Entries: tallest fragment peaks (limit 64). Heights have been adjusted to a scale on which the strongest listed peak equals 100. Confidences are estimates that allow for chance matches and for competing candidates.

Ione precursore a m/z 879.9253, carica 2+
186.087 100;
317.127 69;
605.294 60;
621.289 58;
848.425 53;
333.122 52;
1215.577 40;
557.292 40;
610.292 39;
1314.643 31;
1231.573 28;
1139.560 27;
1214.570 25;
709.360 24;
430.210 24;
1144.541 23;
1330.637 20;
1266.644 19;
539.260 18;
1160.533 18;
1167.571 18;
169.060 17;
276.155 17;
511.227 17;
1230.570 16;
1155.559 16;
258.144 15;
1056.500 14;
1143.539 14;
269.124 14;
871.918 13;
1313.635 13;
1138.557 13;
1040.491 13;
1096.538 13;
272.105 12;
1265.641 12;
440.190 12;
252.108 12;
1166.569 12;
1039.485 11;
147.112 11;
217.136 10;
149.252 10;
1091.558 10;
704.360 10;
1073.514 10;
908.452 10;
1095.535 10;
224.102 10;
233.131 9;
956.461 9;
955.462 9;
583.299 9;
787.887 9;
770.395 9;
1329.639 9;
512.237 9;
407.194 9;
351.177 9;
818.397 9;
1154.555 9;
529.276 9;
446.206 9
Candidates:
- ANM(ox)IVASTHNVPTMEK - 99%
Theoretical neutral mass: 1757.8440 Da | Precursor error: -4.5 ppm | Bond coverage: 13 of 15 | Neutral mass: 1757.836 Da | Stretches of unproven order: A1-N2, P12-T13
Peak assignments: b2 186.09; y5 605.29; b3 333.12; y11 1214.57; b2-NH3 169.06; y2 276.16; y2-H2O 258.14; y9 1056.50; y10 1143.54; b3-CH4SO 269.12; y12 1313.64; y9-NH3 isotope 1040.49; int(STHN) 440.19; y9-NH3 1039.49; y1 147.11; y6 704.36; y8 isotope 956.46; y8 955.46; y3 407.19; int(HNV) 351.18; y7 818.40; b11 1154.56; b4 446.21

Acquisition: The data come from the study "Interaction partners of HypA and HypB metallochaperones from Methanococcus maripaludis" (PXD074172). This sample is of Methanococcus maripaludis origin. Strep-tagged bait proteins purified on Strep-Tactin resin; bait-containing fractions combined and processed (some as gel bands); LC-MS/MS on Orbitrap Fusion Lumos. Recorded for this sample: material: Strep-Tactin affinity-purified protein complexes. Digestion was done with trypsin. The instrument was Orbitrap Fusion Lumos.